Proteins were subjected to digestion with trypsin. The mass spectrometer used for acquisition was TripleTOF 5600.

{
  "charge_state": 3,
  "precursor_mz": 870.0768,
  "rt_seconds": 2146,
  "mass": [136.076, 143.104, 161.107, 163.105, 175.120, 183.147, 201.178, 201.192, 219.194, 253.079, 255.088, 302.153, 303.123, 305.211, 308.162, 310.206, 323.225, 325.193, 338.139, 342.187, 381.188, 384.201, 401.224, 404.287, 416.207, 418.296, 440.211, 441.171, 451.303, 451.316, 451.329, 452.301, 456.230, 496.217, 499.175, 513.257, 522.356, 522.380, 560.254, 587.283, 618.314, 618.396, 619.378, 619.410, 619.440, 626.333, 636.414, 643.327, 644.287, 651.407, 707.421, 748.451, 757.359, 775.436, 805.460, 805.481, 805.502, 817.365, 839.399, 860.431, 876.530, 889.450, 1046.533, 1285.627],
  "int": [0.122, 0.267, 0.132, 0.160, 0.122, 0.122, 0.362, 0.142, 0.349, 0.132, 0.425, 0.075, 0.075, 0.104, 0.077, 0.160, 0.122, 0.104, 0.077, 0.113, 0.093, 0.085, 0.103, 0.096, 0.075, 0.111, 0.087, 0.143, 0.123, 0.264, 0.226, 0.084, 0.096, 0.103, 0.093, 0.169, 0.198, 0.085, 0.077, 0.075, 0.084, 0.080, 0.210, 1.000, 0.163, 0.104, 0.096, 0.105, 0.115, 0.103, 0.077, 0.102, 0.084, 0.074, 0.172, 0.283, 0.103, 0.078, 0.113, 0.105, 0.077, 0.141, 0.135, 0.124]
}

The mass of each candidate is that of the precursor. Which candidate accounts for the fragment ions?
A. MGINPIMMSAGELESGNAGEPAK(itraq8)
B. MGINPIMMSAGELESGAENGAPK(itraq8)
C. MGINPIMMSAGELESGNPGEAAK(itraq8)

Best fit: A
Ion types: b and y; matched: 12 for A, 8 for B and 8 for C.

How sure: confident
Ions assigned: 302.153 (b3) | 305.211 (intact tag) | 310.206 (y3(2+)) | 325.193 (int INP) | 342.187 (int PIM) | 416.207 (b4) | 451.316 (y1) | 456.230 (int NPIM) | 496.217 (b5-17) | 513.257 (b5) | 522.356 (y2) | 560.254 (int PIMMS) | 619.410 (y3) | 626.333 (b6) | 748.451 (y4) | 757.359 (b7) | 805.481 (y5) | 876.530 (y6)